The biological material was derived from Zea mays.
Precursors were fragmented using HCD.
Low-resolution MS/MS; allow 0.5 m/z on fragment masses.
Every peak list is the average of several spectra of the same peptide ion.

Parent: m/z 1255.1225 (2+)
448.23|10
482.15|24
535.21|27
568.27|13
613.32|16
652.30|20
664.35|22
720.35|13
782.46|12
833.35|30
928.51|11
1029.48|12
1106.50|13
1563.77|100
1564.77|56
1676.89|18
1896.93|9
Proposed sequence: EIAEGIGYLPVC[Carbamidomethyl]TSELLESATEK
P(correct): 0.90
Mods: carbamidomethylation on C12
Molecular formula: C109H177N25O40S
Calculated monoisotopic mass: 2508.2305 Da
Explained intensity: 91%
Fragment ions:
- 1563.77: y14+
- 1564.77: y14+ M+1
- 833.35: b8+
- 535.21: y5+
- 482.15: b5-H2O+
- 664.35: y6+
- 652.30: b7-H2O+
- 1676.89: y15+
- 613.32: b6+
- 1106.50: y10+
- 782.46: y14++
- 928.51: b9-H2O+
- 448.23: y4+
- 1896.93: y17+